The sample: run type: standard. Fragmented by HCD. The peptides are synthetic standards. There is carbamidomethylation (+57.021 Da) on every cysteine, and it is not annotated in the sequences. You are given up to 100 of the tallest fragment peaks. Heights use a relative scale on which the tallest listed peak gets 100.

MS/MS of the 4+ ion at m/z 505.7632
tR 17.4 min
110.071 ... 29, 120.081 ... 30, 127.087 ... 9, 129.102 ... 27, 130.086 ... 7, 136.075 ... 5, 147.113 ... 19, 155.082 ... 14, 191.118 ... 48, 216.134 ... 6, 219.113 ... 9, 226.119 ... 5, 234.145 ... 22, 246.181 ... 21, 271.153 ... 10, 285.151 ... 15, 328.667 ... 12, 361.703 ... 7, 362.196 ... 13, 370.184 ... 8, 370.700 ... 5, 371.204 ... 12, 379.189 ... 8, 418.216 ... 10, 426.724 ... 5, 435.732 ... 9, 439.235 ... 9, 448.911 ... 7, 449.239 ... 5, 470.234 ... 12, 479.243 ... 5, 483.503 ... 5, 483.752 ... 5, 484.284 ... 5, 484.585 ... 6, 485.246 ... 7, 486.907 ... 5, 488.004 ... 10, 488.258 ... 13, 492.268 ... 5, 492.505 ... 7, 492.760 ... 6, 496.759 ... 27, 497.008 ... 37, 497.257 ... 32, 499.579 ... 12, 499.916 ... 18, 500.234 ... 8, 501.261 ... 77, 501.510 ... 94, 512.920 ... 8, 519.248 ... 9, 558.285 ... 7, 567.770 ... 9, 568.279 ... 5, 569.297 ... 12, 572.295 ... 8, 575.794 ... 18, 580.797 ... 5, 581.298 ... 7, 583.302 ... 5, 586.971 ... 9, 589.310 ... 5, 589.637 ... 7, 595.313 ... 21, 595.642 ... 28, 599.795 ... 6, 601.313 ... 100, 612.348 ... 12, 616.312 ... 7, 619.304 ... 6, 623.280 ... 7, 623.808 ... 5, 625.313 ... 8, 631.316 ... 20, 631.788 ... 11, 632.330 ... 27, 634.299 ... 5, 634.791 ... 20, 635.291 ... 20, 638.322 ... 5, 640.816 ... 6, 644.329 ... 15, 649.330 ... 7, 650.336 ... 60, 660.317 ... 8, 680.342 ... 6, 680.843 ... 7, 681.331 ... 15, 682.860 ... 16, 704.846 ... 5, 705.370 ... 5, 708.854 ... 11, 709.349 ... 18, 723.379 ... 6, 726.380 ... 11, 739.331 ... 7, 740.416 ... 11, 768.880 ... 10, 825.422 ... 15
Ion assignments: 147.113 = y1; 234.145 = y2; 371.204 = y3; 484.284 = y4; 612.348 = y5; 740.416 = y6; 370.700 = y6^2; 439.235 = y7^2; 519.248 = y8^2; 575.794 = y9^2; 632.330 = y10^2; 682.860 = y11^2; 726.380 = y12^2; 484.585 = y12^3; 601.313 = y15^3; 650.336 = y16^3; 488.004 = y16^4; 219.113 = b2; 569.297 = b5; 285.151 = b5^2; 328.667 = b6^2; 379.189 = b7^2; 435.732 = b8^2; 492.268 = b9^2; 572.295 = b10^2; 640.816 = b11^2; 704.846 = b12^2; 470.234 = b12^3; 768.880 = b13^2; 512.920 = b13^3; 825.422 = b14^2; 625.313 = b16^3; 129.102 = y1-H2O; 130.086 = y1-NH3; 216.134 = y2-H2O; 595.313 = y5-NH3; 723.379 = y6-NH3; 361.703 = y6-H2O^2; 362.196 = y6-NH3^2; 638.322 = b6-H2O; 370.184 = b7-H2O^2; 426.724 = b8-H2O^2; 191.118 = a2; 501.261 = precursor-H2O^4; 501.510 = precursor-NH3^4; 488.258 = int(TLLC); 110.071 = immonium H; 120.081 = immonium F
Assignment: AFGRHSTLLCHQQIHSK (prob. 0.99)
Chemical formula: C87H138N30O24S
Monoisotopic mass: 2019.0221 Da
Explained intensity: 62%
Neutral mass: 2019.024 Da